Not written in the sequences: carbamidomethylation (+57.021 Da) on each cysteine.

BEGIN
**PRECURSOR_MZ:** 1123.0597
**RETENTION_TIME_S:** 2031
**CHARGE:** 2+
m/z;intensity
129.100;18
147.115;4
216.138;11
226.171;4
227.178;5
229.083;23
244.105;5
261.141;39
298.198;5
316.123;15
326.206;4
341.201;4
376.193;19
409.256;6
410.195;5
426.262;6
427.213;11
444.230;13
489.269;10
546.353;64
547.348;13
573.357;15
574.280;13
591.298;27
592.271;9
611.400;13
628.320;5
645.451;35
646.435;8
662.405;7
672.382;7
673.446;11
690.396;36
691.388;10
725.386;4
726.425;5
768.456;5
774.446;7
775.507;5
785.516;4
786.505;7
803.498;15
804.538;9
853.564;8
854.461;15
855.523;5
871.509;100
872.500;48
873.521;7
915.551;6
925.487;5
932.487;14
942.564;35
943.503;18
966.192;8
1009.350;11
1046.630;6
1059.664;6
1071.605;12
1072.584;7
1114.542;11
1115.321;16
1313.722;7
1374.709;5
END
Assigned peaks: 147.115 [y1] | 489.269 [y4] | 316.123 [b3] | 444.230 [b4] | 591.298 [b5] | 932.487 [b8] | 628.320 [y6-NH3] | 1114.542 [p-NH3++]
Rank 1: NNSKFVLENQEAPEVGLDNK (highly likely)
Theoretical neutral mass: 2244.1022 Da
Precursor error: +1.2 ppm
Matched intensity: 11%
Order not fixed by the main ion series: N1-S3, V6-E8, N9-G16, L17-N19

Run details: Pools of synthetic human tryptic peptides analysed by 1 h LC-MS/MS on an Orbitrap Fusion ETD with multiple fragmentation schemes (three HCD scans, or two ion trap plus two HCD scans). Fragmentation used: HCD. The peptides are synthetic standards.